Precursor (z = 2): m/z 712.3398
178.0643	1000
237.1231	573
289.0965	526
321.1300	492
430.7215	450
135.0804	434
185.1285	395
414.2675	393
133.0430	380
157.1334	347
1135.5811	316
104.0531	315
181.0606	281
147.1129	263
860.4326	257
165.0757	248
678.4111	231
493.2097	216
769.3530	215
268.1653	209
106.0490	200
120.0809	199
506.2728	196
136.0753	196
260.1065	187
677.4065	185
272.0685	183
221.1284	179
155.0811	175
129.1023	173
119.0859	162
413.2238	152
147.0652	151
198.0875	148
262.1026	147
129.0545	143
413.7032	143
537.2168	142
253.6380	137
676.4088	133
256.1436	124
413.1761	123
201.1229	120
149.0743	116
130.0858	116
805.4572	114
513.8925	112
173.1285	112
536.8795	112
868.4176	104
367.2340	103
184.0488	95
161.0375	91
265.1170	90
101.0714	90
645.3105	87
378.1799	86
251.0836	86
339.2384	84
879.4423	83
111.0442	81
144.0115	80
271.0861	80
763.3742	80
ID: C(+57.02)QPGLVYIDAC(+57.02)K [firm, 99%]
Modifications: carbamidomethylation on C1 and carbamidomethylation on C11; Elemental formula: C61H98N16O19S2; Monoisotopic mass: 1422.6636 Da; Share of listed intensity explained: 25%; Bonds covered: 6 of 11; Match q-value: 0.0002; Protein: chitinase (LOC106565309, A0A1S3LA77); Protein positions: 439-450; Species: Salmo salar; Neutral mass: 1422.665 Da; Stretches of unproven order: C1-Q2, P3-L5, Y7-I8, A10-C11
Interpreted peaks: 101.0714 is imm. Q, 129.1023 is y1-18, 130.0858 is y1-17, 133.0430 is a1, 136.0753 is imm. Y, 147.1129 is y1, 268.1653 is internal PGL, 271.0861 is b2-18, 272.0685 is b2-17, 289.0965 is b2, 367.2340 is internal PGLV, 378.1799 is y3, 493.2097 is y4, 769.3530 is y6, 868.4176 is y7, 1135.5811 is y10

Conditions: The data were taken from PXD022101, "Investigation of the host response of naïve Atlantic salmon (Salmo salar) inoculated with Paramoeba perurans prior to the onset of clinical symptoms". The sample material stems from Salmo salar. Sample details: material: blood serum. The proteins were cleaved with trypsin. Fragmentation: HCD; instrument: Q Exactive.